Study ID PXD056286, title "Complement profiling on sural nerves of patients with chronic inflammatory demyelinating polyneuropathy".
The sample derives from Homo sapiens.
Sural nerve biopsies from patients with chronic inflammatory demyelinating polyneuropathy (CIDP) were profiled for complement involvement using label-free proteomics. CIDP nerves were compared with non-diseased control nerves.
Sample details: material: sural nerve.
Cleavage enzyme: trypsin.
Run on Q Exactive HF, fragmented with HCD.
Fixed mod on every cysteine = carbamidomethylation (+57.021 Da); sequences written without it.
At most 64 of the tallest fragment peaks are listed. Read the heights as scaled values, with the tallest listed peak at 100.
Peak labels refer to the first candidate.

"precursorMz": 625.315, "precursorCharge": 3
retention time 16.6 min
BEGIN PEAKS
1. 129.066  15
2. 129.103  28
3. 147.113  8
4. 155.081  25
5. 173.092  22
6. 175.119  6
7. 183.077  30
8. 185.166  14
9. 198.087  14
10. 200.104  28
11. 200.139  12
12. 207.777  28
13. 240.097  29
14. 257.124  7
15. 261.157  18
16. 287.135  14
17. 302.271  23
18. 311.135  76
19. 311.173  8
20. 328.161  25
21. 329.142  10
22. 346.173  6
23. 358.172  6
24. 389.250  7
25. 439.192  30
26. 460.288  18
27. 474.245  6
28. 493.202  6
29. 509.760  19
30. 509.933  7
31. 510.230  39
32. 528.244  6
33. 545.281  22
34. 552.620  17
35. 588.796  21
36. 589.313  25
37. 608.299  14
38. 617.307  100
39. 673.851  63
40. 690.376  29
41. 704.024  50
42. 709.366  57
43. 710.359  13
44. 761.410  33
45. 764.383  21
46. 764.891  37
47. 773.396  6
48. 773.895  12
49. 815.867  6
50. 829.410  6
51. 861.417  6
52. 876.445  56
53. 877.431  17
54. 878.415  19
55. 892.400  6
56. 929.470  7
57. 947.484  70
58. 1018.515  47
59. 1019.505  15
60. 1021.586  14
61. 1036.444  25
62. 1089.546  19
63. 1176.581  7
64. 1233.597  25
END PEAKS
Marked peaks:
617.307: y13^2+
311.135: b3-H2O
947.484: y9
673.851: y14^2+
709.366: y15^2+
876.445: y8
1018.515: y10
510.230: b5-H2O
764.891: y16-NH3^2+
761.410: y7
439.192: b4-H2O
183.077: b2-H2O
690.376: y6
200.104: AQ internal
129.103: y1-H2O
1233.597: y13
328.161: AQQ internal
173.092: a2
545.281: y11^2+
764.383: y16-H2O^2+
588.796: y12^2+
1089.546: y11
509.760: y10^2+
261.157: y2
460.288: y4
608.299: y13-H2O^2+
287.135: GSAA internal
200.139: AK internal
329.142: b3
147.113: y1
257.124: QQ internal
929.470: y9-H2O
1176.581: y12
389.250: y3
474.245: y9^2+
528.244: b5
773.396: y16^2+
Top candidate: EAQQALGSAAADATEAKNK, 99%
Molecular formula: C76H128N24O31
Calculated mass: 1872.9177 Da
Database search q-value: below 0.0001
Protein: Laminin subunit gamma-1 (LAMC1, P11047)
Taxon: Homo sapiens
Stretches of unproven order: E1-Q3, T14-E15